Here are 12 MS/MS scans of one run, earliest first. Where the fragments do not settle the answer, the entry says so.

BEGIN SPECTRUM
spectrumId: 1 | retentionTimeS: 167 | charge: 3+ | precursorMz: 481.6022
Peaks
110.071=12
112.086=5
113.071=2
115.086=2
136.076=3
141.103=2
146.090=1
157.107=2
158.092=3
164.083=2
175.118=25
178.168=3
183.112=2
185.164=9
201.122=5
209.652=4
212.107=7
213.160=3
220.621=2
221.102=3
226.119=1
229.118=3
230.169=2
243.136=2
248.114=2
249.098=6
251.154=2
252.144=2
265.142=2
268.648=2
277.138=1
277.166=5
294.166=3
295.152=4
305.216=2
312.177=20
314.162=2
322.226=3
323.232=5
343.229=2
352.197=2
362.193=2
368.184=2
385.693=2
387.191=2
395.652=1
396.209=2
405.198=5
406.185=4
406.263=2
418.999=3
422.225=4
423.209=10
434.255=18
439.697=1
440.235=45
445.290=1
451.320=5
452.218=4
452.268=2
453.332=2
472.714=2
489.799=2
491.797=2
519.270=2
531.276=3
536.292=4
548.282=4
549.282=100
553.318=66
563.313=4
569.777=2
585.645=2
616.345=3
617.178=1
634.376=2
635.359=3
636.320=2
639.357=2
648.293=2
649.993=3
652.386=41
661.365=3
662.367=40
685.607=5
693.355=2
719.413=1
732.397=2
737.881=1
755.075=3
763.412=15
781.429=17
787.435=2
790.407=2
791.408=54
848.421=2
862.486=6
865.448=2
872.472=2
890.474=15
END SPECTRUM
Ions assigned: 175.118 = y1+ +R | 312.177 = y2+ +H | 440.235 = y3+ +Q | 220.621 = y3++ | 553.318 = y4+ +I | 277.166 = y4++ | 652.386 = y5+ +V | 781.429 = y6+ +E | 434.255 = b1+ +(tmtpro)-E | 549.282 = b2+ +D | 662.367 = b3+ +L | 791.408 = b4+ +E | 890.474 = b5+ +V | 157.107 = y1-H2O+ | 158.092 = y1-NH3+ | 294.166 = y2-H2O+ | 295.152 = y2-NH3+ | 422.225 = y3-H2O+ | 423.209 = y3-NH3+ | 212.107 = y3-NH3++ | 536.292 = y4-NH3+ | 268.648 = y4-NH3++ | 635.359 = y5-NH3+ | 763.412 = y6-H2O+ | 531.276 = b2-H2O+ | 872.472 = b5-H2O+ | 406.263 = a1+ | 634.376 = a3+ | 862.486 = a5+ | 185.164 = internal VI-CO | 201.122 = internal DL-CO | 213.160 = internal VI | 229.118 = internal DL | 110.071 = Imm-H | 112.086 = Imm-R-NH3 | 305.216 = intact tag
Peptide matches:
1. (tmtpro)-EDLEVIQHR - confident
PTMs: a TMTpro tag on the N-terminus; Formula: C56[13C]7H104N16[15N]2O20; Matched intensity: 79%; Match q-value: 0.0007; Neutral mass: 1441.785 Da

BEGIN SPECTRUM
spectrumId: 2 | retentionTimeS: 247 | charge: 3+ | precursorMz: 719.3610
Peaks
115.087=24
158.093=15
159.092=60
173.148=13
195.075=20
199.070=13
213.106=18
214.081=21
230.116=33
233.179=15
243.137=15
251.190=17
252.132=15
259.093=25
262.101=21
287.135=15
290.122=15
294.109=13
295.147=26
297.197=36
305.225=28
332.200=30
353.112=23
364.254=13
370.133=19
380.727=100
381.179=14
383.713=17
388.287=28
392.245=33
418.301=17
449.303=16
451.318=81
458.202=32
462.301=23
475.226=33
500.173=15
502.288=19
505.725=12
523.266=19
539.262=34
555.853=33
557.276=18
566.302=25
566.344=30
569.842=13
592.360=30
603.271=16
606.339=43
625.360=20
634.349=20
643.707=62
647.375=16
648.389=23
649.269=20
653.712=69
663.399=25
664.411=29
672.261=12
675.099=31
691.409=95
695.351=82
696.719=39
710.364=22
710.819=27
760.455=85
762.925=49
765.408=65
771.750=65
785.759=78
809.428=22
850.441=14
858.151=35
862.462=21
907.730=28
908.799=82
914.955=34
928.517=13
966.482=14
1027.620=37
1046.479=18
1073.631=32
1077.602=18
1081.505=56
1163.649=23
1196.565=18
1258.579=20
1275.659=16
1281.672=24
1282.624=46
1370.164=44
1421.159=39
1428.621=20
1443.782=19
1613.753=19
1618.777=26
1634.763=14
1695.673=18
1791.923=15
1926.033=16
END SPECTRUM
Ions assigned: 451.318 = y1+ +K(tmtpro) | 566.344 = y2+ +D | 663.399 = y3+ +P | 332.200 = y3++ | 760.455 = y4+ +P | 380.727 = y4++ | 392.245 = b1+ +(tmtpro)-S | 566.302 = b3+ +SS | 695.351 = b4+ +E | 966.482 = b6+ +R(cit)N | 1081.505 = b7+ +D | 475.226 = b6-NH3++ | 364.254 = a1+ | 159.092 = Imm-W
Peptide matches:
1. (tmtpro)-SSSER(cit)NDWEPPDK(tmtpro) - fairly confident
PTMs: a TMTpro tag on the N-terminus, citrullination on R5 and a TMTpro tag on K13; Formula: C80[13C]14H144N20[15N]4O33; Matched intensity: 22%; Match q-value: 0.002; Neutral mass: 2155.061 Da

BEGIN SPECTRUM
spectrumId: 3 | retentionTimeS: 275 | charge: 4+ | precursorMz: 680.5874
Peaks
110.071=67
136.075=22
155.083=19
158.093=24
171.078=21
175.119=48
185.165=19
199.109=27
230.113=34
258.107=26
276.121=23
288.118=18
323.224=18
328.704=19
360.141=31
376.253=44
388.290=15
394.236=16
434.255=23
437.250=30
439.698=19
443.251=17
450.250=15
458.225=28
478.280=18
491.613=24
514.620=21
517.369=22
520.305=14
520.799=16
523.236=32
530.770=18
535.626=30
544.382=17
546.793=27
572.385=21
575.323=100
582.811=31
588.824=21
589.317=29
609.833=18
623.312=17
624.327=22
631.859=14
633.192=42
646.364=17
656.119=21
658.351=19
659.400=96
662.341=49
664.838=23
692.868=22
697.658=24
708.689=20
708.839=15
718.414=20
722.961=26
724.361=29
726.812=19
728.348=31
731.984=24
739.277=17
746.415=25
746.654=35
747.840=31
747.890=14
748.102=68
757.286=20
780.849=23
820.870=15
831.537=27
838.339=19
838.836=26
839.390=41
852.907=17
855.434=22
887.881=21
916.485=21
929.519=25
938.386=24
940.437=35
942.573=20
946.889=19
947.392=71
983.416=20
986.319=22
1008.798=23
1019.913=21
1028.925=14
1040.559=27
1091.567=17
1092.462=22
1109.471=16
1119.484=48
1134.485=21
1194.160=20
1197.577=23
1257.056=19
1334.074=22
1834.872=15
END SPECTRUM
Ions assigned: 175.119 = y1+ +R | 437.250 = y3+ +VY | 623.312 = y5+ +GE | 724.361 = y6+ +T | 839.390 = y7+ +N(deam) | 940.437 = y8+ +T | 517.369 = b2+ +(tmtpro)-VL | 1040.559 = b7+ | 589.317 = b8++ +H | 158.093 = y1-NH3+ | 110.071 = Imm-H | 136.075 = Imm-Y
Peptide matches:
1. (tmtpro)-VLHEAEGHIVTC(cam)ETN(deam)TGEVYR - fairly confident
PTMs: a TMTpro tag on the N-terminus, carbamidomethylation on C12 and deamidation on N15; Formula: C110[13C]7H184N30[15N]2O40S; Matched intensity: 15%; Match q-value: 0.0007; Neutral mass: 2718.320 Da

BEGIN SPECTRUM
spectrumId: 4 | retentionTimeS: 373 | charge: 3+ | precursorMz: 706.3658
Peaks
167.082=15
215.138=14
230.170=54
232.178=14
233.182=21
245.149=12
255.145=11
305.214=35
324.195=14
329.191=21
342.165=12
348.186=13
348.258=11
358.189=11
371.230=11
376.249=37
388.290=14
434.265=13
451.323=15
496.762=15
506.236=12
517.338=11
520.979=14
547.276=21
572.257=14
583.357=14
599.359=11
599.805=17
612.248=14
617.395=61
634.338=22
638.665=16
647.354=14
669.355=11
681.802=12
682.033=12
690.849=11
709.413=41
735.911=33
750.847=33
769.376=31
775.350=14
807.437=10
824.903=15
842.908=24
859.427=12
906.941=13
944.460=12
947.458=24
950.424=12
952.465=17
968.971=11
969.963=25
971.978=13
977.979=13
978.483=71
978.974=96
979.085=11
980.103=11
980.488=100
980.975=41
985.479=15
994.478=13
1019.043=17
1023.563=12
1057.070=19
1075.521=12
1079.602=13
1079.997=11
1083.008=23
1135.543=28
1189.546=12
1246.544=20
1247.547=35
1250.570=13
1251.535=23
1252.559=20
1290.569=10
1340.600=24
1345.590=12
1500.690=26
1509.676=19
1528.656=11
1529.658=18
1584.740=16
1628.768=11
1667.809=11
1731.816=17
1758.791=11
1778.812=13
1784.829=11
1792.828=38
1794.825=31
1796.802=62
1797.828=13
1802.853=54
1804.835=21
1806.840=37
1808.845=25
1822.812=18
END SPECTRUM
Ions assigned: no ion series assigned
Peptide matches: unassigned
Neutral mass: 2116.076 Da

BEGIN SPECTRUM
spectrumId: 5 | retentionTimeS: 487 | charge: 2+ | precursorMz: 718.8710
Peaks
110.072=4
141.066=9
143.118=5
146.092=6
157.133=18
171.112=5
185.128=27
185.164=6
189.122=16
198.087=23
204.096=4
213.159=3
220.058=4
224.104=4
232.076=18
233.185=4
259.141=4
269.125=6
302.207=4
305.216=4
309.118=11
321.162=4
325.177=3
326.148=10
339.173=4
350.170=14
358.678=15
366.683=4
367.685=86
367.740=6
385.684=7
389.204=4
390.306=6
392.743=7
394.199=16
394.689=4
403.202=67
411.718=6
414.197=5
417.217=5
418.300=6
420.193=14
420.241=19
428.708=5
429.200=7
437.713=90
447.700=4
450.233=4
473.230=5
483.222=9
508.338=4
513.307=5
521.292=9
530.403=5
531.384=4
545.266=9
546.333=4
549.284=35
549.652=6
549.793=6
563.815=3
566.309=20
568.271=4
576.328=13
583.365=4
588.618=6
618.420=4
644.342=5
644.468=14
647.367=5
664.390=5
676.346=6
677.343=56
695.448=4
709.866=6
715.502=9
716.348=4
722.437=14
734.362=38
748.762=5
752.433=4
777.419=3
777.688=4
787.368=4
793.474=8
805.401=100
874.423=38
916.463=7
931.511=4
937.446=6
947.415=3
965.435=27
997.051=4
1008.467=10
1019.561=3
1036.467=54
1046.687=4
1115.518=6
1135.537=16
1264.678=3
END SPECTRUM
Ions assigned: 189.122 = y2+ +AV | 302.207 = y3+ +L | 420.241 = b1+ +(tmtpro)-D | 549.284 = b2+ +E | 677.343 = b3+ +Q | 734.362 = b4+ +G | 805.401 = b5+ +A | 965.435 = b6+ +C(cam) | 1036.467 = b7+ +A | 1135.537 = b8+ +V | 171.112 = y2-H2O+ | 716.348 = b4-H2O+ | 947.415 = b6-H2O+ | 521.292 = a2+ | 1008.467 = a7+ | 709.866 = prec-H2O++ | 305.216 = intact tag
Peptide matches:
1. (tmtpro)-DEQGAC(cam)AVLAV - confident
PTMs: a TMTpro tag on the N-terminus and carbamidomethylation on C6; Formula: C54[13C]7H102N14[15N]2O21S; Matched intensity: 33%; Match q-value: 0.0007; Neutral mass: 1435.727 Da

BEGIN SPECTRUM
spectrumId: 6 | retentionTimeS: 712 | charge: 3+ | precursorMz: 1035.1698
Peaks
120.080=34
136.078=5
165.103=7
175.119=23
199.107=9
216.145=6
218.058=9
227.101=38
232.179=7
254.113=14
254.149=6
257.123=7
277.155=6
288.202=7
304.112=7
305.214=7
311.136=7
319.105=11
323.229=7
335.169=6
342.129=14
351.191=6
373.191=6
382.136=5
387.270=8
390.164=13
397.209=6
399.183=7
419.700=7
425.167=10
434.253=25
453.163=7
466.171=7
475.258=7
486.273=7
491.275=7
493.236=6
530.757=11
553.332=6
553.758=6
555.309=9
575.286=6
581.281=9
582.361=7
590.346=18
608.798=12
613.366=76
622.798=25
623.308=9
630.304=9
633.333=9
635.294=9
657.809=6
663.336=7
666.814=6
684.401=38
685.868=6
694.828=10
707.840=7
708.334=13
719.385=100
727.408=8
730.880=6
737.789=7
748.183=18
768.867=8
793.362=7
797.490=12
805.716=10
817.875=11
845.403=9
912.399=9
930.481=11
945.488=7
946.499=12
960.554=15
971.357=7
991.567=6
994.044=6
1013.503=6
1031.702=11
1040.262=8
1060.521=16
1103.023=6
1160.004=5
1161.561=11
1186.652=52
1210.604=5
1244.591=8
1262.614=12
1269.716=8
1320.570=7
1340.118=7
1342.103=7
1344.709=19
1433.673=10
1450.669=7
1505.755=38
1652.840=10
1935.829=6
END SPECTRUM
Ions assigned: 175.119 = y1+ +R | 288.202 = y2+ +L | 387.270 = y3+ +V | 613.366 = y5+ +PE | 684.401 = y6+ +A | 797.490 = y7+ +L | 960.554 = y8+ +Y | 1186.652 = y10+ +PE | 1344.709 = y12+ +GT | 434.253 = b1+ +(tmtpro)-E | 491.275 = b2+ +G | 590.346 = b3+ +V | 719.385 = b4+ +E | 945.488 = b6+ +PE | 1060.521 = b7+ +D | 1161.561 = b8+ +T | 1262.614 = b9+ +T | 1450.669 = b11+ +ST | 1244.591 = b9-H2O+ | 199.107 = internal TP | 218.058 = internal C(cam)G | 227.101 = internal EP | 277.155 = internal YL | 319.105 = internal C(cam)GT | 342.129 = internal PED | 390.164 = internal PEY | 397.209 = internal APEV | 466.171 = internal TFC(cam)G | 120.080 = Imm-F | 136.078 = Imm-Y | 305.214 = intact tag | 946.499 = b6+ isotope
Peptide matches:
1. (tmtpro)-EGVEPEDTTSTFC(cam)GTPEYLAPEVLR isolated at M+2 - confident
PTMs: a TMTpro tag on the N-terminus and carbamidomethylation on C13; Formula: C129[13C]7H210N30[15N]2O48S; Matched intensity: 52%; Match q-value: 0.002; Neutral mass: 3102.488 Da (M+2 peak)

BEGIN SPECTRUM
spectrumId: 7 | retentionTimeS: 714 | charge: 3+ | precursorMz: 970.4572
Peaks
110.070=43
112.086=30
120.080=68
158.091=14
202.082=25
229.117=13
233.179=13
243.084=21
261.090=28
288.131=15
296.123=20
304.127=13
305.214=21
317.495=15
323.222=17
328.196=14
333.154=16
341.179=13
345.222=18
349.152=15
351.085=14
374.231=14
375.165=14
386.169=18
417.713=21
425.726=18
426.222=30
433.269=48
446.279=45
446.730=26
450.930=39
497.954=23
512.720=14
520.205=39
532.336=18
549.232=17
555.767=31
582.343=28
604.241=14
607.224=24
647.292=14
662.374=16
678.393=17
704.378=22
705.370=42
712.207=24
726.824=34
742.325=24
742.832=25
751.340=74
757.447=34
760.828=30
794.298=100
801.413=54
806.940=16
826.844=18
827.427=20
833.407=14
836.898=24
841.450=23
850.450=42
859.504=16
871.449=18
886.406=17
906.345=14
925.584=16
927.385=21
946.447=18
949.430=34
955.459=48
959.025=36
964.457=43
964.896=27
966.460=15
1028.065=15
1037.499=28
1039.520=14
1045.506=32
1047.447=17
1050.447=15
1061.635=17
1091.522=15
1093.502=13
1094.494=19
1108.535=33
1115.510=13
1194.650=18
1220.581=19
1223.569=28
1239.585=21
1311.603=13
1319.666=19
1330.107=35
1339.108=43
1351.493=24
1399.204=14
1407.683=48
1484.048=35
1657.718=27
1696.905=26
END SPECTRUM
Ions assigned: 345.222 = y3+ +IGR | 446.279 = y4+ +T | 966.460 = y8+ | 1037.499 = y9+ +A | 1108.535 = y10+ +A | 1407.683 = y13+ +AVE | 850.450 = b4+ | 425.726 = b4++ | 555.767 = b6++ +ME | 1239.585 = b7+ +E | 158.091 = y1-NH3+ | 328.196 = y3-NH3+ | 417.713 = y7-H2O++ | 949.430 = y8-NH3+ | 1091.522 = y10-NH3+ | 704.378 = b3-NH3+ | 833.407 = b4-NH3+ | 964.457 = b5-NH3+ | 1093.502 = b6-NH3+ | 742.325 = b9-NH3++ | 1330.107 = b20-NH3++ | 333.154 = internal NFA | 349.152 = internal ANY | 386.169 = internal EAAN | 520.205 = internal EENF | 112.086 = Imm-R-NH3 | 120.080 = Imm-F | 305.214 = intact tag | 742.832 = b9-NH3++ isotope
Peptide matches:
1. (tmtpro)-Q(deam)MREMEENFAVEAANYQDTIGR isolated at M+2 - tentative
2. (tmtpro)-QMREMEEN(deam)FAVEAANYQDTIGR isolated at M+2 - doubtful
Neutral mass: 2908.350 Da (M+2 peak)

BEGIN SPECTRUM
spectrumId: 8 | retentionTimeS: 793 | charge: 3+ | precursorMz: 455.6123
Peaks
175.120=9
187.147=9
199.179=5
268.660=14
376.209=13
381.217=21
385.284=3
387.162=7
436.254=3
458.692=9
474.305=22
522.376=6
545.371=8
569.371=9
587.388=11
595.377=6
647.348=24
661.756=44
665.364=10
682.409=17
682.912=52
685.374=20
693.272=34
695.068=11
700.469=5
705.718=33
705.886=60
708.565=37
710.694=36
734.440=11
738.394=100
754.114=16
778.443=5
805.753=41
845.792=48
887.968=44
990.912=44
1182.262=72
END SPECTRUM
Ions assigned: 175.120 = y1+ +R | 474.305 = y4+ +SLV | 587.388 = y5+ +L | 700.469 = y6+ +L | 436.254 = b1+ +(tmtpro)-M | 665.364 = b3+ +QT | 778.443 = b4+ +L | 569.371 = y5-H2O+ | 647.348 = b3-H2O+
Peptide matches:
1. (tmtpro)-MQTLLSLVR - leaning
Neutral mass: 1363.815 Da

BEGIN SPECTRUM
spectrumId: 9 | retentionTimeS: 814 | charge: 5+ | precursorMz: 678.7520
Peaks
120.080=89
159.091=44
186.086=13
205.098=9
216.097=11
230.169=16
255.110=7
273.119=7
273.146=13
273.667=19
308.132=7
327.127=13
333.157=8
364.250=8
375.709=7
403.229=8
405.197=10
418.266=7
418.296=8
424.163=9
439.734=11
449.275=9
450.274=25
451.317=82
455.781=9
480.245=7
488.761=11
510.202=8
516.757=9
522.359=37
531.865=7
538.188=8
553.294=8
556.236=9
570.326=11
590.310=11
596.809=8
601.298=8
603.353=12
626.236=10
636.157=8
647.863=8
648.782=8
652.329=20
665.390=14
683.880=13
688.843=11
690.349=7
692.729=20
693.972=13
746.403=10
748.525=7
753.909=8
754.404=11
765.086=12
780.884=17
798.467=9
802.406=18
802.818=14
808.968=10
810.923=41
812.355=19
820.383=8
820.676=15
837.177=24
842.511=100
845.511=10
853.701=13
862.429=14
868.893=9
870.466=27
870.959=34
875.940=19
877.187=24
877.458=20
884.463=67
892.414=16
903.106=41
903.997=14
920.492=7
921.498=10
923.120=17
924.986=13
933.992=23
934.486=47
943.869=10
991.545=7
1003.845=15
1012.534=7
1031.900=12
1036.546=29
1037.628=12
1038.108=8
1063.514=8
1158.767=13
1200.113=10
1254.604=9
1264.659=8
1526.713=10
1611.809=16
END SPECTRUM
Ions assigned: 451.317 = y1+ +K(tmtpro) | 522.359 = y2+ +A | 403.229 = y4++ +N(-nh3)W | 488.761 = y6++ +GN | 688.843 = y11++ | 1200.113 = y19++ | 449.275 = b2+ +(tmtpro)-SG | 991.545 = b7+ | 647.863 = b9++ +FR | 753.909 = b11++ +PD | 810.923 = b12++ +N | 884.463 = b13++ +F | 933.992 = b14++ +V | 480.245 = y6-NH3++ | 802.406 = b12-NH3++ | 875.940 = b13-NH3++ | 924.986 = b14-H2O++ | 364.250 = a1+ | 186.086 = internal GAG | 216.097 = internal SGA | 255.110 = internal GQS-H2O | 273.119 = internal GQS | 327.127 = internal PDN | 333.157 = internal FGQ | 120.080 = Imm-F | 159.091 = Imm-W | 754.404 = b11++ isotope | 934.486 = b14++ isotope
Peptide matches:
1. (tmtpro)-SGPFGQIFRPDNFVFGQSGAGNN(-nh3)WAK(tmtpro) - doubtful
2. (tmtpro)-SGPFGQIFRPDNFVFGQSGAGN(-nh3)NWAK(tmtpro) - doubtful
Too few site-determining ions to place the modification firmly.
Neutral mass: 3388.724 Da

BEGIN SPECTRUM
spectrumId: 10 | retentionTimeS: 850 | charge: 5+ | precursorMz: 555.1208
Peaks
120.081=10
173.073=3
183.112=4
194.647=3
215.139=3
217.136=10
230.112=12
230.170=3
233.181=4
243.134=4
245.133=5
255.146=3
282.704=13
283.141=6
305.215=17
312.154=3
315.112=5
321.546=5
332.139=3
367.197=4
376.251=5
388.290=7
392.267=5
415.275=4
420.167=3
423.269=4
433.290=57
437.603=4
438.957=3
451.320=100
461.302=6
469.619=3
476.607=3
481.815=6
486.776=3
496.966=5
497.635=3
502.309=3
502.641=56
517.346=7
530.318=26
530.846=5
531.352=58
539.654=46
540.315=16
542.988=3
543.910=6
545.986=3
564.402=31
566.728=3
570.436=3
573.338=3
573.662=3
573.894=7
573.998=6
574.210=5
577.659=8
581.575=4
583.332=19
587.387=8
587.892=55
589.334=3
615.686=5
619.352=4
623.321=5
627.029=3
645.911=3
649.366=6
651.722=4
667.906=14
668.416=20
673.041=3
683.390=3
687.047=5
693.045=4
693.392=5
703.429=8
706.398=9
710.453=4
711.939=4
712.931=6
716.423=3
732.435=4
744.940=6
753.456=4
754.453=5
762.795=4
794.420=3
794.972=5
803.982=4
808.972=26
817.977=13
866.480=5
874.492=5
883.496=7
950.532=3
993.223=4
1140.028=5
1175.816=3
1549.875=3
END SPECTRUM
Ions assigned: no ion series assigned
Peptide matches: no confident match
Neutral mass: 2770.568 Da

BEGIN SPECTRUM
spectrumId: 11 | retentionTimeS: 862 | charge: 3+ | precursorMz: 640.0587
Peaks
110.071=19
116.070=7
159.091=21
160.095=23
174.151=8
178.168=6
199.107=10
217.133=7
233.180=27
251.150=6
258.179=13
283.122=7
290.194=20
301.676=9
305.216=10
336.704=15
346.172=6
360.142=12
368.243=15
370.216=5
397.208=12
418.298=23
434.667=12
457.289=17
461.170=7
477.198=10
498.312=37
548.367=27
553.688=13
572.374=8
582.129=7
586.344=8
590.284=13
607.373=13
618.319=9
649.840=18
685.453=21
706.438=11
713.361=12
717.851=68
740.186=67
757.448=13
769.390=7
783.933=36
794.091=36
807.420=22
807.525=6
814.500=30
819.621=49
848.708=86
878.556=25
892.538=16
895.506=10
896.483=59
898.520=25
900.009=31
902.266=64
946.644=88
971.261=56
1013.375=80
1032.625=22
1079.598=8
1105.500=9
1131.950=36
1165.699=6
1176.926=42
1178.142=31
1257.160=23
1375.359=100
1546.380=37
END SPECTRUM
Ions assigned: 548.367 = y2+ +PK(tmtpro) | 706.438 = y4+ +TG | 892.538 = y5+ +W | 418.298 = b1+ +(tmtpro)-L | 572.374 = b3+ +PG | 685.453 = b4+ +I | 814.500 = b5+ +E | 159.091 = Imm-W | 305.216 = intact tag
Peptide matches:
1. (tmtpro)-LPGIEVLWTGPK(tmtpro) - leaning
Neutral mass: 1917.154 Da

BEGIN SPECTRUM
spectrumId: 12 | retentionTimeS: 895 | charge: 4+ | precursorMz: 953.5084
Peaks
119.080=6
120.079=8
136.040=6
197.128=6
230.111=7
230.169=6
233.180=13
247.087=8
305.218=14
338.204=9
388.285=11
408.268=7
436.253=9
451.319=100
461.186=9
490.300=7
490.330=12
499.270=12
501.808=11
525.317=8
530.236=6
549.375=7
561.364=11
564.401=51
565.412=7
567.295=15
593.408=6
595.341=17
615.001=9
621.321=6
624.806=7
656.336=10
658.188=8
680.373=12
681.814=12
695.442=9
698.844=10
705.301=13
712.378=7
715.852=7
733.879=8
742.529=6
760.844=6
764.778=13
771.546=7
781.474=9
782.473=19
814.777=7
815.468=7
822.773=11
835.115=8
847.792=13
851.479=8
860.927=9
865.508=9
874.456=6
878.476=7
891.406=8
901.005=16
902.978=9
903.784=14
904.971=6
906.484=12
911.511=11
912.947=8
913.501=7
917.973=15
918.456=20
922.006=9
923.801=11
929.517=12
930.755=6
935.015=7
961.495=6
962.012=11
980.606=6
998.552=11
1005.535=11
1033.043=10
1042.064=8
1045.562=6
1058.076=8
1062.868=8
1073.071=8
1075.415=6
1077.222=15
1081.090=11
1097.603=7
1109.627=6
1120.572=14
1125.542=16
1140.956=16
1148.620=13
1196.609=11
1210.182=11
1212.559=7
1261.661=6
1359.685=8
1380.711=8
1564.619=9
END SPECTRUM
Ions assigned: 451.319 = y1+ +K(tmtpro) | 564.401 = y2+ +I | 695.442 = y3+ +M | 782.473 = y4+ +S | 911.511 = y5+ +E | 436.253 = b1+ +(tmtpro)-M | 567.295 = b2+ +M | 680.373 = b3+ +I | 1097.603 = b14++ | 561.364 = internal AGK(tmtpro)
Peptide matches:
1. (tmtpro)-MMIGRC(cam)N(deam)RAGK(tmtpro)PVIC(cam)ATQMLESMIK(tmtpro) isolated at M+2 - leaning
2. (tmtpro)-MMIGRC(cam)NRAGK(tmtpro)PVIC(cam)ATQ(deam)MLESMIK(tmtpro) isolated at M+2 - doubtful
3. (tmtpro)-MMIGRC(cam)NRAGK(tmtpro)PVIC(cam)ATQMLESMIK(tmtpro) isolated at M+3 - doubtful
A deamidated peptide is hard to tell from a heavier isotope of the unmodified one.
Neutral mass: 3810.004 Da (M+2 peak)

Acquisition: Species: Homo sapiens. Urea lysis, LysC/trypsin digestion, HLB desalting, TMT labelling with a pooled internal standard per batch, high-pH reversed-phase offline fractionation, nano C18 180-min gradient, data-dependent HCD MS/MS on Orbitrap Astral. Sample conditions: run type: fraction series; material: spinal cord tissue; extract: high-pH reversed-phase peptide fraction; fraction: 43. Protease for the digest: trypsin. Spectra from Orbitrap Astral, fragmentation method HCD.